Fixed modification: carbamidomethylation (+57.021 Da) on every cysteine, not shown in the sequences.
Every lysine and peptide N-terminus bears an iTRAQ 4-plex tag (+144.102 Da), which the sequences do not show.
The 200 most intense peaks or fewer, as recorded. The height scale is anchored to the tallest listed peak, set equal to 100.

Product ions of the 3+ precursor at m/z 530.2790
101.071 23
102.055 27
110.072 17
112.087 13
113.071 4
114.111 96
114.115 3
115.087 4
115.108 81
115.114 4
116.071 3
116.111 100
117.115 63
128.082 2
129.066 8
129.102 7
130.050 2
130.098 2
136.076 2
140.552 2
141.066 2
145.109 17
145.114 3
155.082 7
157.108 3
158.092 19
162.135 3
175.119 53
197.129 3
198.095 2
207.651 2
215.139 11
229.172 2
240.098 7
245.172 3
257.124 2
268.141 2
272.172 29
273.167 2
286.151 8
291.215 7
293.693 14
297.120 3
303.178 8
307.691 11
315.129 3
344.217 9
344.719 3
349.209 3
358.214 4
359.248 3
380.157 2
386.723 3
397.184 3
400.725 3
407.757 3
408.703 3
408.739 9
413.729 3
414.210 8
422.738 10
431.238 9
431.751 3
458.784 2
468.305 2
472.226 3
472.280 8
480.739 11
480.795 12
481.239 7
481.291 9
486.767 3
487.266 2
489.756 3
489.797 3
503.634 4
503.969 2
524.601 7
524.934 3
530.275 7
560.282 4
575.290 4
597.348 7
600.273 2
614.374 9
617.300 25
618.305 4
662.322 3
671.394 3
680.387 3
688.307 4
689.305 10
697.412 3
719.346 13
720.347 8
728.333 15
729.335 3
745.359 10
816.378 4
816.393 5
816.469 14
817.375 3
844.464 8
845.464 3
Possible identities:
  LRAETEQGEQQR [very strong]
PTMs: only the fixed ones; Mass error: +4.1 ppm; Share of listed intensity explained: 69%; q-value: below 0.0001; Organism: Mus musculus; Neutral mass: 1587.815 Da
Ions assigned: 101.071 immonium Q, 102.055 immonium E, 112.087 immonium R-NH3, 114.111 tag reporter, 114.115 tag reporter, 115.108 tag reporter, 115.114 tag reporter, 116.111 tag reporter, 117.115 tag reporter, 145.109 intact tag, 157.108 y1-H2O, 158.092 y1-NH3, 175.119 y1, 207.651 b2^2, 286.151 y2-NH3, 297.120 int(EQG-H2O), 303.178 y2, 307.691 b4^2, 315.129 int(EQG), 349.209 b5-H2O^2, 358.214 b5^2, 413.729 b6-H2O^2, 414.210 y3-NH3, 422.738 b6^2, 431.238 y3, 468.305 b3-NH3, 486.767 b7^2, 487.266 b7^2 M+1, 524.601 p-NH3^3, 524.934 p-NH3^3 M+1, 530.275 p^3, 560.282 y4, 597.348 b4-NH3, 600.273 y5-NH3, 614.374 b4, 617.300 y5, 618.305 y5 M+1, 697.412 b5-H2O, 728.333 y6-NH3, 729.335 y6-NH3 M+1, 745.359 y6, 816.469 a6, 844.464 b6, 845.464 b6 M+1

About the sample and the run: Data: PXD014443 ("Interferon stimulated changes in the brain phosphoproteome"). In terms of species, the sample is from Mus musculus. Protein cleavage by trypsin. Measurements were performed with Q Exactive as the instrument.